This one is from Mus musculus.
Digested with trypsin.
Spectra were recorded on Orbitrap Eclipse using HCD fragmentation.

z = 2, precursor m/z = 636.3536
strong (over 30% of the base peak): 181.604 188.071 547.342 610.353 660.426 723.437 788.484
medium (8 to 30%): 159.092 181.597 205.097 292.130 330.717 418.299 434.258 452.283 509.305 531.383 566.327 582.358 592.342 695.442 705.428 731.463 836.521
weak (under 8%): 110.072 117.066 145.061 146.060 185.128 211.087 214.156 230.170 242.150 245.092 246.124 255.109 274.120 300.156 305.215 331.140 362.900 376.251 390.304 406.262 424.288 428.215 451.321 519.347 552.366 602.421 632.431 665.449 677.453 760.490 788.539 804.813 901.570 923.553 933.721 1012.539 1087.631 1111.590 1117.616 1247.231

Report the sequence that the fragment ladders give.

Precursor m/z = 636.3536, charge = 2+, neutral mass = 1270.693 Da.

b-ion ladder, read starting at the N-terminus, from a single proton (1.007):
b1 452.283: +451.276 = F with the terminal +304.21
b2 509.305: +57.022 = G
b3 610.353: +101.048 = T
b4 723.437: +113.084 = L/I
b5 836.521: +113.084 = L/I
b6 923.553: +87.032 = S
MH+ minus water minus the last b ion: 330.14 = a gap (residues unknown)

Combined: (tmtpro)-FGTLLS<gap 330.14>. These steps give only the mass of each gap. L = Leu or Ile.

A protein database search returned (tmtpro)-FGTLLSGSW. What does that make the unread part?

The gap of 330.14 is GSW, calculated 330.133.
Calculated mass 1270.688 Da; observed 1270.693 Da.

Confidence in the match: confident
Peak annotations: 159.092: Imm-W | 205.097: y1 | 274.120: y2-H2O | 292.130: y2 | 305.215: cleaved tag | 331.140: y3-H2O | 424.288: a1 | 452.283: b1 | 509.305: b2 | 582.358: a3 | 592.342: b3-H2O | 610.353: b3 | 695.442: a4 | 705.428: b4-H2O | 723.437: b4 | 836.521: b5 | 923.553: b6